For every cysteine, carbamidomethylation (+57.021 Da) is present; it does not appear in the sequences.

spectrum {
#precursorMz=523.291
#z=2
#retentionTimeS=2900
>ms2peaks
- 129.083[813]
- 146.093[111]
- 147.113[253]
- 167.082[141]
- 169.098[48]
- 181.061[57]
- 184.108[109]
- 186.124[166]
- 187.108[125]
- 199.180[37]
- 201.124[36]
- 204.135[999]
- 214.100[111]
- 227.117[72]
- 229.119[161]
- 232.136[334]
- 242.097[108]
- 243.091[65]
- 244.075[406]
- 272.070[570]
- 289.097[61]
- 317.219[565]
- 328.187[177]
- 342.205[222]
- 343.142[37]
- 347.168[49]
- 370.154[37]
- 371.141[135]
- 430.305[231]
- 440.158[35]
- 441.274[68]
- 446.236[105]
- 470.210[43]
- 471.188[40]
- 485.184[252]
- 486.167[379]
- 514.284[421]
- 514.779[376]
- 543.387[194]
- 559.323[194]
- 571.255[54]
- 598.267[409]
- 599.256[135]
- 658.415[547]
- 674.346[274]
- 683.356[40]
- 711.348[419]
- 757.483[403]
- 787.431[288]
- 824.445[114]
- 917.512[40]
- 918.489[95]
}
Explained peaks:
147.113 y1 +K
204.135 y2 +G
317.219 y3 +L
430.305 y4 +L
543.387 y5 +L
658.415 y6 +D
757.483 y7 +V
917.512 y8 +C
289.097 b2 +QC
186.124 y2-18
187.108 y2-17
272.070 b2-17
370.154 b3-18
371.141 b3-17
485.184 b4-18
486.167 b4-17
598.267 b5-18
599.256 b5-17
711.348 b6-18
514.284 precursor-18(2+)
514.779 precursor-17(2+)
201.124 int. DL-28
229.119 int. DL
328.187 int. VDL
342.205 int. DLL
441.274 int. VDLL
Candidate sequences:
1) QCVDLLLGK, 0.99
Formula: C45H80N12O14S
Calculated monoisotopic mass: 1044.5638 Da
Explained intensity: 66%
Bonds covered: 8 of 8
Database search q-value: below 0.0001
Source protein: NADH-quinone oxidoreductase subunit D (nuoD, Q57DU8)
Residues: 275-283
Species: Brucella abortus
Neutral mass: 1044.567 Da
Order not shown by the fragments: none

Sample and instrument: The sample derives from Brucella abortus. Sample details: strain: 104-M; material: cells. Proteins were digested with trypsin. Spectra from Q Exactive.